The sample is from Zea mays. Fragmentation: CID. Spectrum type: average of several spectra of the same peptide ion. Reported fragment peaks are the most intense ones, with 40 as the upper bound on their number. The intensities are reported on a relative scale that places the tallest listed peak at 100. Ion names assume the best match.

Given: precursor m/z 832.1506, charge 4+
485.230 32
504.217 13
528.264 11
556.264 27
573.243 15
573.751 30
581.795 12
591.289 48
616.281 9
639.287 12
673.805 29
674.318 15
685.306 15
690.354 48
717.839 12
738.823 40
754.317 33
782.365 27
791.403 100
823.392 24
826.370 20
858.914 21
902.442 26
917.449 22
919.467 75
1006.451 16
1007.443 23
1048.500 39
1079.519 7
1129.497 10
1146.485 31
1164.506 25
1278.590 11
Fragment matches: 591.289 -> y5, 690.354 -> y6, 791.403 -> y7, 919.467 -> y8, 1048.500 -> y9, 717.839 -> y13(2+), 782.365 -> y14(2+), 485.230 -> b6, 556.264 -> b7, 685.306 -> b8, 1006.451 -> b11, 1164.506 -> b13, 902.442 -> y8-NH3, 823.392 -> y15-NH3(2+), 858.914 -> y16-NH3(2+), 754.317 -> b9-H2O, 1146.485 -> b13-H2O, 528.264 -> a7
Candidate: AAAEAAAESYASALSEVAVEN(+0.98)GTLEQTVSDLEK
How sure: 0.90
Elemental formula: C140H225N35O58 | Calculated mass: 3324.5733 Da | Explained intensity: 70%